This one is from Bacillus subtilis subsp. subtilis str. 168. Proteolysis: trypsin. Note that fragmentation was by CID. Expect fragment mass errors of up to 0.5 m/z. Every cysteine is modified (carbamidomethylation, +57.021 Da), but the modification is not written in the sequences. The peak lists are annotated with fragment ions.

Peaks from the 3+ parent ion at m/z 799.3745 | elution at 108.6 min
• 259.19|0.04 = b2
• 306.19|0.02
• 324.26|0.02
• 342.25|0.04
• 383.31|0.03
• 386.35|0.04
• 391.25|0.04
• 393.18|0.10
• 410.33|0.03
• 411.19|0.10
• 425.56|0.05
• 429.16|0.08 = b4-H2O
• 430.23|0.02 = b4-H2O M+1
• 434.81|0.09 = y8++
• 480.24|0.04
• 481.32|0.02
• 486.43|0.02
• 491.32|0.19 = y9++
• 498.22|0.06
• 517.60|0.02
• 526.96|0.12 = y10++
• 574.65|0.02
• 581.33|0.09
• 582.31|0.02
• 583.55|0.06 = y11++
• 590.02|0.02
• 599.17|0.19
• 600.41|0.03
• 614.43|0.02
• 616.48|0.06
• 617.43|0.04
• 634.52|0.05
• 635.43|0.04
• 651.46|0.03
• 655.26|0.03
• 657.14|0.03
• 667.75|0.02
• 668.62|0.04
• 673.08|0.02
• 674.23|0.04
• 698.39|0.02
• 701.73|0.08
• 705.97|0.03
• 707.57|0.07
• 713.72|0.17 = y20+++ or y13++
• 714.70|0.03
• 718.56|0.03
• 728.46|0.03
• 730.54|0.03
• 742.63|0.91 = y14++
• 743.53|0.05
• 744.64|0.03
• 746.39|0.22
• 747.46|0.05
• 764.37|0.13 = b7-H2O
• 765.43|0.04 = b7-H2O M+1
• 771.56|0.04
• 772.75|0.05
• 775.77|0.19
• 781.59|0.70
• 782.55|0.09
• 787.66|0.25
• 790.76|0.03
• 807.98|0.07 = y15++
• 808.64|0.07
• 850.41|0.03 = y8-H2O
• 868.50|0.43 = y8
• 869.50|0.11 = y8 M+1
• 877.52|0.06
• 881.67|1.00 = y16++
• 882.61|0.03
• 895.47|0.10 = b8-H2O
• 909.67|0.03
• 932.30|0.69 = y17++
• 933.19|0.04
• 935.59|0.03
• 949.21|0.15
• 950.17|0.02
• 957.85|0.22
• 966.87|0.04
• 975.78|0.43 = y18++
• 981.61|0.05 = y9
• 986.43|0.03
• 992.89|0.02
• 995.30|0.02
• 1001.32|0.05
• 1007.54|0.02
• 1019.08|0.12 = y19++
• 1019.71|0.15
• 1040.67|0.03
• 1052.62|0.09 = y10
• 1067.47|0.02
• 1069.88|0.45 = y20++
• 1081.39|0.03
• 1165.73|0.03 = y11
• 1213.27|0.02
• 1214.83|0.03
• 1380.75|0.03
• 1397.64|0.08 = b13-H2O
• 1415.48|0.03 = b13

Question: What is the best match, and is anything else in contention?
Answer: EETSSTFMGNFIAIPHGTEEAK, confident